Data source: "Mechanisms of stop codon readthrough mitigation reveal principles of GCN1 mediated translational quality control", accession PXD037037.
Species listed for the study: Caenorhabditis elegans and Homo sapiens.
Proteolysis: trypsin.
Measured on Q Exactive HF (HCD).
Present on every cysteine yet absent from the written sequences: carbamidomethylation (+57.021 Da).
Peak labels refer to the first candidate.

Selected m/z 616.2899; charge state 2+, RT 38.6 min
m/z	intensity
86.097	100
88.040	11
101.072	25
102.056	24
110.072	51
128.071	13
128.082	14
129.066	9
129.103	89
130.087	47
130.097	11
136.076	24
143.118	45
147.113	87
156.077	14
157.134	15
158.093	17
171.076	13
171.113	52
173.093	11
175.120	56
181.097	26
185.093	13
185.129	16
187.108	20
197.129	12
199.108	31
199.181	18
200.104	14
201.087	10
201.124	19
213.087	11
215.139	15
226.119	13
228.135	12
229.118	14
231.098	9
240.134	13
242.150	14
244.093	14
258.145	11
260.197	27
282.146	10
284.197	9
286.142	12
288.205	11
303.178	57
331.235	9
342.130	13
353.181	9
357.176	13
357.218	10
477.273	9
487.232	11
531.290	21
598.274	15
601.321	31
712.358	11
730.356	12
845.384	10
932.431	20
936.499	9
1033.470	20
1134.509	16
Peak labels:
86.097: immonium L/I
88.040: immonium D
102.056: immonium E
129.103: y1-H2O
130.087: y1-NH3
147.113: y1
171.113: a2
181.097: b2-H2O
199.108: b2
260.197: y2
282.146: b3-H2O
342.130: internal DEP
357.176: y6-NH3^2
487.232: y4-NH3
601.321: y5
712.358: y6-H2O
730.356: y6
845.384: y7
932.431: y8
1033.470: y9
1134.509: y10
ID: PTTSDEPDELK (prob. 99%)
Mods: none
Formula: C51H82N12O23
Theoretical neutral mass: 1230.5616 Da
From protein: RAVE complex protein Rav1 C-terminal domain-containing protein (rbc-1, A0A4V0IKJ4)
Taxon: Caenorhabditis elegans
Neutral mass: 1230.565 Da
Residues whose order the peaks leave open: P7-E9